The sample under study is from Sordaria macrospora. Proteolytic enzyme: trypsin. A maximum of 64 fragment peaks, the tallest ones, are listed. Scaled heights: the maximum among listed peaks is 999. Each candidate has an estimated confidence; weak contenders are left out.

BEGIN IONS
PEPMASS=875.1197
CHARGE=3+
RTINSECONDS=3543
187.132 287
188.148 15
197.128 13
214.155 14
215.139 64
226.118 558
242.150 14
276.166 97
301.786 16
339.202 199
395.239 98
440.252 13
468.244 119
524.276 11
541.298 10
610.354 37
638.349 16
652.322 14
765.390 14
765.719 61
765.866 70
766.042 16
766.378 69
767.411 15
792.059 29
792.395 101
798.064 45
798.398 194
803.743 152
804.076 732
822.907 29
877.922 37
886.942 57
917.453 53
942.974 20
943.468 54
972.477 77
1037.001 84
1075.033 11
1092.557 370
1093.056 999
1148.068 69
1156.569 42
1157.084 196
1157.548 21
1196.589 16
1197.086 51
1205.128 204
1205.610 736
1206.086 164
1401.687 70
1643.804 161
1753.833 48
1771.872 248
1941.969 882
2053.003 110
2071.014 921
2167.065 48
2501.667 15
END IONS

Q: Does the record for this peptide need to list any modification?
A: Nope.

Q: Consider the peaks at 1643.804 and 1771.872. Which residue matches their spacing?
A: The spacing comes out at 128.068. That corresponds to glutamine (Q), residue mass 128.059.

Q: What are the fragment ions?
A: y18 at 2071.014; y17 at 1941.969; internal PQ at 226.118; y19++ at 1092.557; y15 at 1771.872; y21++ at 1205.128; internal IPQ at 339.202; y14 at 1643.804; y21+++ at 803.743; internal PQLE at 468.244; y18-H2O at 2053.003; y2 at 276.166; y13++ at 765.866; y12 at 1401.687; y20-NH3++ at 1148.068; b2 at 215.139; y8 at 917.453; y19-NH3 at 2167.065; y15-H2O at 1753.833; y20++ at 1156.569; y15-NH3++ at 877.922; y10-NH3 at 1157.548; y16++ at 942.974; internal PQLEGL at 638.349; y21-NH3++ at 1196.589; internal QL-CO at 214.155; internal QL at 242.150; b4 at 440.252; b2-H2O at 197.128

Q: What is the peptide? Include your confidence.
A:
1) TIPQLEGLQIEVQQEGQGNRETR | secure, 99%